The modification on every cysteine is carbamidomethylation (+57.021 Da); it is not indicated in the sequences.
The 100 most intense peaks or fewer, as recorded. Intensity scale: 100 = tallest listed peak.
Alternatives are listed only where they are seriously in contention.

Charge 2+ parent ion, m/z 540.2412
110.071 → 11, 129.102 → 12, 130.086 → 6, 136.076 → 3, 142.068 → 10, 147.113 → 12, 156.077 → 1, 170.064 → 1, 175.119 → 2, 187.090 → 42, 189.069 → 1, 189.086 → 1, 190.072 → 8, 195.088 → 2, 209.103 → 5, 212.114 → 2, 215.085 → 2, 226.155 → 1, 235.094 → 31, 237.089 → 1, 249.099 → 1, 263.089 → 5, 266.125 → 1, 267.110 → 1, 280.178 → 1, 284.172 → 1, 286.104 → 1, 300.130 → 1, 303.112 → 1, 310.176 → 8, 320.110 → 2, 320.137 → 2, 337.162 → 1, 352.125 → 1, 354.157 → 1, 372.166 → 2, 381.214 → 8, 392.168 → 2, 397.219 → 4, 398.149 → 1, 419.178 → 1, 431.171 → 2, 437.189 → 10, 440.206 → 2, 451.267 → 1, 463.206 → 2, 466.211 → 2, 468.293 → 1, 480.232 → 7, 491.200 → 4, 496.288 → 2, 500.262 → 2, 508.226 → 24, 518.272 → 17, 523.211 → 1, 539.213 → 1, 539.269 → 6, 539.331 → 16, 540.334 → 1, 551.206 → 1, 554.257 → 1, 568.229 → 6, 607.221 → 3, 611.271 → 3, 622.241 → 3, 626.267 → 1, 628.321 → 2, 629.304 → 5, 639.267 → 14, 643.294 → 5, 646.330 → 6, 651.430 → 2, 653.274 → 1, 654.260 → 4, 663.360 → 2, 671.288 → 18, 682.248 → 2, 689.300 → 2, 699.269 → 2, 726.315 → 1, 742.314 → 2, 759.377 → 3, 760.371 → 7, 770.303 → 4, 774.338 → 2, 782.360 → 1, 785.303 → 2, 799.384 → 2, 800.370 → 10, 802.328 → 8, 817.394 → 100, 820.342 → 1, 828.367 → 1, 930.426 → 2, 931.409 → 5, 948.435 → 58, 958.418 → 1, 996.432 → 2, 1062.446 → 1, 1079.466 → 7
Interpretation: MMGNQHAYK
ID confidence: 0.99
Alternatives: none close
Modifications: none
Elemental formula: C45H70N14O13S2
Explained intensity: 56%
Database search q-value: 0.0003
Neutral mass: 1078.468 Da
Residues whose order the peaks leave open: none
Fragment ions: imm(H) = 110.071; y1-H2O = 129.102; y1-NH3 = 130.086; imm(Y) = 136.076; y1 = 147.113; int. MG = 189.069; int. HA = 209.103; a2 = 235.094; b2 = 263.089; int. QH = 266.125; int. GNQ = 300.130; int. MGN = 303.112; y2 = 310.176; b3 = 320.110; int. QHA = 337.162; int. HAY = 372.166; y3 = 381.214; int. MGNQ = 431.171; int. GNQH = 437.189; y8-NH3²⁺ = 466.211; y4-H2O = 500.262; y4 = 518.272; y5-NH3 = 629.304; y5 = 646.330; b6-NH3 = 682.248; b6 = 699.269; a7 = 742.314; y6 = 760.371; b7 = 770.303; y7-NH3 = 800.370; y7 = 817.394; y8-NH3 = 931.409; y8 = 948.435

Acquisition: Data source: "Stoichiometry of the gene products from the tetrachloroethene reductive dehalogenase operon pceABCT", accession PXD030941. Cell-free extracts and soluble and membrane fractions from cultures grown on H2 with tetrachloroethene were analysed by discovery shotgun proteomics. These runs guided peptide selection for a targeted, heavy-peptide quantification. Digested with trypsin. The measurements were made on Orbitrap Exploris 480.